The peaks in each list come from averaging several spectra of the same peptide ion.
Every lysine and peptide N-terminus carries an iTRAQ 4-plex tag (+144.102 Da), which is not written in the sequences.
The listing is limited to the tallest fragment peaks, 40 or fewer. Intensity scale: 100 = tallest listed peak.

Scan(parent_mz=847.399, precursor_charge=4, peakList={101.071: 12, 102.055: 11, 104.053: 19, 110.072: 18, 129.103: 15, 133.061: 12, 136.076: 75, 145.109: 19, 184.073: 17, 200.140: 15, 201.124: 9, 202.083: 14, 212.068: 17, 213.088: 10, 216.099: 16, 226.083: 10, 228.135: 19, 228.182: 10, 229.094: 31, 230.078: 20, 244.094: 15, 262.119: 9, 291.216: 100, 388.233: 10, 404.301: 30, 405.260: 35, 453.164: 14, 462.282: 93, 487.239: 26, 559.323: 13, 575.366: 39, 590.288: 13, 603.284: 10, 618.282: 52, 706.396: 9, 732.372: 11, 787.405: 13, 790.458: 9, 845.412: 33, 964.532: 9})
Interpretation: NNNMINMNNYSDDKDGFFSSSQIGNK, probability 90%
Modifications: only the fixed ones | Molecular formula: C134[13C]9H220N39[15N]3O49S2 | Matched intensity: 69% | Bond coverage: 9 of 25 | Stretches of unproven order: N1-N3, I5-N6, M7-F18, S21-Q22
What each peak is: y1 +K 291.216 | y2 +N 405.260 | y3 +G 462.282 | y4 +I 575.366 | y6 +SQ 790.458 | y8 +SS 964.532 | b3 +NNN 487.239 | b4 +M 618.282 | b6 +IN 845.412 | y2-NH3 388.233 | a4 590.288 | int IN-CO 200.140 | int SQ 216.099 | int IN 228.135 | int NN 229.094 | immonium Q 101.071 | immonium M 104.053 | immonium Y 136.076 | tag ion 145.109

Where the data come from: The sample originates from Plasmodium falciparum. Fragmentation method: HCD.